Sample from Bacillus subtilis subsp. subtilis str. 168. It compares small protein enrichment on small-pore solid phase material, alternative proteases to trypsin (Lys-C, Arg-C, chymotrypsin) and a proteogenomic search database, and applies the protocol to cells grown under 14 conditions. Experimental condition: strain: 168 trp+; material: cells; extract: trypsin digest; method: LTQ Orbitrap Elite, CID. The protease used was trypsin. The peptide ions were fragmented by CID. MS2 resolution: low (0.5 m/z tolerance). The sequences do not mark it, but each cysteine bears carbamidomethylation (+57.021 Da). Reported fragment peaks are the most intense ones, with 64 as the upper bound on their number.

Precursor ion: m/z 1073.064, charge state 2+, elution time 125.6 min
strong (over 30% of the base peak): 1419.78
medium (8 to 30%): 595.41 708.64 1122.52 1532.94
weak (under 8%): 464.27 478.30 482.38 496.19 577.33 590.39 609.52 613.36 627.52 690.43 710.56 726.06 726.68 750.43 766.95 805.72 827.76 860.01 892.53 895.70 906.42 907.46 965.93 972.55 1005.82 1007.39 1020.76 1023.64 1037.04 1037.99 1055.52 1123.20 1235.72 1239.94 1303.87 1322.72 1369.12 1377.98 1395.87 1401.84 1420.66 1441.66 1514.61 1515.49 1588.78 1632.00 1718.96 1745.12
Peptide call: VTIISVIPSIDTGVCDAQTR - 0.99
Modifications: only the fixed ones | Calculated mass: 2144.1147 Da | Share of listed intensity explained: 75% | Bonds covered: 8 of 19 | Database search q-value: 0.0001 | Observed mass: 2144.113 Da | Residues whose order the peaks leave open: V1-I4, S5-V6, S9-I10, G13-V14, C15-R20
Peak identities: 595.41 = b6-H2O; 613.36 = b6; 708.64 = b7-H2O; 710.56 = y13++; 726.68 = b7; 750.43 = y6; 766.95 = y14++; 906.42 = y8; 907.46 = y8 13C; 1005.82 = b10-H2O; 1007.39 = y9; 1122.52 = y10; 1322.72 = y12; 1395.87 = b14; 1401.84 = y13-H2O; 1419.78 = y13; 1420.66 = y13 13C; 1532.94 = y14; 1718.96 = y16